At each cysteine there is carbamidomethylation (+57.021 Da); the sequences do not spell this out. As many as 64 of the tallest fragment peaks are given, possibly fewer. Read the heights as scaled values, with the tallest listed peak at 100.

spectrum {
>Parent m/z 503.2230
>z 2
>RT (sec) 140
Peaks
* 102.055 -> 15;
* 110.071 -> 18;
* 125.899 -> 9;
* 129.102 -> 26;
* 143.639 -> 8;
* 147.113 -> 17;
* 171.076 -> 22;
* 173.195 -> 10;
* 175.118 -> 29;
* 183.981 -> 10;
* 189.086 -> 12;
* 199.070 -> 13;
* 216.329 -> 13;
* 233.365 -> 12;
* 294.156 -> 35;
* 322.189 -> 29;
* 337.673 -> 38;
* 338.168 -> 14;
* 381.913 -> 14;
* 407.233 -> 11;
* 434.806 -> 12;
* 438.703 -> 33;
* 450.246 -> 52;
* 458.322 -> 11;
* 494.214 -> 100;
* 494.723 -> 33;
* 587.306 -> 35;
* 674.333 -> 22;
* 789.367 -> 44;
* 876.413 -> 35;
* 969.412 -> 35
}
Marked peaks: 175.118 -> y1 | 322.189 -> y2 | 450.246 -> y3 | 587.306 -> y4 | 294.156 -> y4^2 | 674.333 -> y5 | 337.673 -> y5^2 | 789.367 -> y6 | 876.413 -> y7 | 438.703 -> y7^2 | 199.070 -> b2-18 | 102.055 -> a1 | 189.086 -> a2 | 494.214 -> precursor-18^2 | 110.071 -> Imm-H
Likeliest peptide: ESDSHQFR
Conf.: confident, 99%
Chemical formula: C41H60N14O16
Error: +0.3 ppm
Stretches of unproven order: none

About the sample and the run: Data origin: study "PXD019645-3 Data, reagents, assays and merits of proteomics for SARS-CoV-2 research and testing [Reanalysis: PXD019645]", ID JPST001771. The proteins had been digested by trypsin. MS instrument: Orbitrap Fusion Lumos.